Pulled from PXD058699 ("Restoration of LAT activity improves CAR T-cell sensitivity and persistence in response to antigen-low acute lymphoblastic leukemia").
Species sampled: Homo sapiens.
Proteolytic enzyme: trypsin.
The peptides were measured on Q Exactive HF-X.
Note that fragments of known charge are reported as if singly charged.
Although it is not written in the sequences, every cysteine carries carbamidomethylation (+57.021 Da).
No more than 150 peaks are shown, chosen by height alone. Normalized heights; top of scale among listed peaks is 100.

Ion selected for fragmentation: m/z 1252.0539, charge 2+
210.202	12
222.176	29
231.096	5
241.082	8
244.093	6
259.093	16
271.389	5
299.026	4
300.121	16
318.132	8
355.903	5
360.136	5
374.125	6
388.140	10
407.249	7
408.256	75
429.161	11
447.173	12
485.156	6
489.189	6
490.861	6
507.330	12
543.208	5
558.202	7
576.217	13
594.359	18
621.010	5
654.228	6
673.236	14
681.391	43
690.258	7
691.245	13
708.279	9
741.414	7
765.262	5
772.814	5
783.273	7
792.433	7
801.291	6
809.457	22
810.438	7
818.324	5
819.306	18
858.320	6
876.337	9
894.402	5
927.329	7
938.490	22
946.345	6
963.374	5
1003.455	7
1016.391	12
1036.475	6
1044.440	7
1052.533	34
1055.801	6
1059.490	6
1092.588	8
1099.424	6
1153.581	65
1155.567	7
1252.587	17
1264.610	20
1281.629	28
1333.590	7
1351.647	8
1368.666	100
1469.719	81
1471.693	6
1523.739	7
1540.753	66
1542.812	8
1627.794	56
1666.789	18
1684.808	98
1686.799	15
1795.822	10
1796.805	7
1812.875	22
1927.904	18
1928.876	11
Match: STEEEDQGSATSQTNEQSSVWAK[Label:2H(4)] - 99%
Elemental formula: C100H151[2H]4N29O46; Monoisotopic mass: 2502.0932 Da; Mass error: +0.0 ppm; Intensity explained: 79%; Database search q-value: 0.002; Protein match: Trinucleotide repeat-containing gene 6A protein (TNRC6A, Q8NDV7); Location: 643-665; Taxon: Homo sapiens; Stretches of unproven order: S1-E3, A22-K23
Peak assignments: 222.176 is y2, 241.082 is int EE-H2O, 244.093 is int DQ, 259.093 is int EE, 300.121 is b3-H2O, 318.132 is b3, 388.140 is int EEE, 408.256 is y3, 429.161 is b4-H2O, 447.173 is b4, 507.330 is y4, 558.202 is b5-H2O, 576.217 is b5, 594.359 is y5, 673.236 is b6-H2O, 681.391 is y6, 691.245 is b6, 792.433 is y7-NH3, 801.291 is b7-H2O, 809.457 is y7, 819.306 is b7, 858.320 is b8-H2O, 876.337 is b8, 938.490 is y8, 1016.391 is b10-H2O, 1052.533 is y9, 1153.581 is y10, 1264.610 is y11-NH3, 1281.629 is y11, 1351.647 is y12-NH3, 1368.666 is y12, 1469.719 is y13, 1523.739 is y14-NH3, 1540.753 is y14, 1627.794 is y15, 1666.789 is y16-H2O, 1684.808 is y16, 1795.822 is y17-NH3, 1812.875 is y17, 1927.904 is y18